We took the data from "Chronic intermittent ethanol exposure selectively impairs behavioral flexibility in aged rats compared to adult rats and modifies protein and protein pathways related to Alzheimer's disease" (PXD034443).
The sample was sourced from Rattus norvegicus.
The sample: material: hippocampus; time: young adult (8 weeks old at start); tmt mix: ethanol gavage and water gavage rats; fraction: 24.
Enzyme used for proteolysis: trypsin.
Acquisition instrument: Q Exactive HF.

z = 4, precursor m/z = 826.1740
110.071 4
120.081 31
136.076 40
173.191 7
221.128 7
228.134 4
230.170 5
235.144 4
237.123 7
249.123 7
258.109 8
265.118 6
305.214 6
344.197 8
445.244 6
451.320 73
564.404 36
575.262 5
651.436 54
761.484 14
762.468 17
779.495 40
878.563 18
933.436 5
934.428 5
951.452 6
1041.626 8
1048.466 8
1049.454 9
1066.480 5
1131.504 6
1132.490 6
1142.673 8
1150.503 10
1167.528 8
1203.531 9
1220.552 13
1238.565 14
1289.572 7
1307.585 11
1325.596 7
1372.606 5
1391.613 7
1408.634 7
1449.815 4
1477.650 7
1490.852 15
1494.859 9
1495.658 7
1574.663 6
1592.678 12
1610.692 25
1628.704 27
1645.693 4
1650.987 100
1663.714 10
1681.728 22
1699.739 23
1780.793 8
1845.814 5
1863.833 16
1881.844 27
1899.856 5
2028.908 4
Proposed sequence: QELEQHSVDTASTSDAVTFITYVQSLK[TMTpro]
Probability correct: 99%
Molecular formula: C138[13C]7H230N34[15N]2O51; Theoretical neutral mass: 3300.6686 Da; Precursor mass error: -0.5 ppm; Measured neutral mass: 3300.667 Da; Residues the ladder does not order: Q1-E2, L3-V8, T13-D15, V17-T18, F19-I20
Peak assignments:
451.320 → y1
651.436 → y3
779.495 → y4
136.076 → Y immonium
564.404 → y2
120.081 → F immonium
1881.844 → b18-H2O
1628.704 → b15
1610.692 → b15-H2O
1699.739 → b16
1681.728 → b16-H2O
878.563 → y5
762.468 → y4-NH3
761.484 → y4-H2O
1238.565 → b11
1220.552 → b11-H2O
1307.585 → b12-H2O
1150.503 → b10-NH3
1049.454 → b9-NH3
1142.673 → y7
1048.466 → b9-H2O
258.109 → b2
1780.793 → b17-H2O
1167.528 → b10
1041.626 → y6
1325.596 → b12
1408.634 → b13-H2O
249.123 → internal TF
221.128 → internal TF-CO
1495.658 → b14-H2O
237.123 → internal TY-CO
265.118 → internal TY
305.214 → cleaved tag
951.452 → b8
934.428 → b8-NH3
575.262 → b10-H2O++
1066.480 → b9
1899.856 → b18
933.436 → b8-H2O
110.071 → H immonium
228.134 → internal VQ
2028.908 → b19-H2O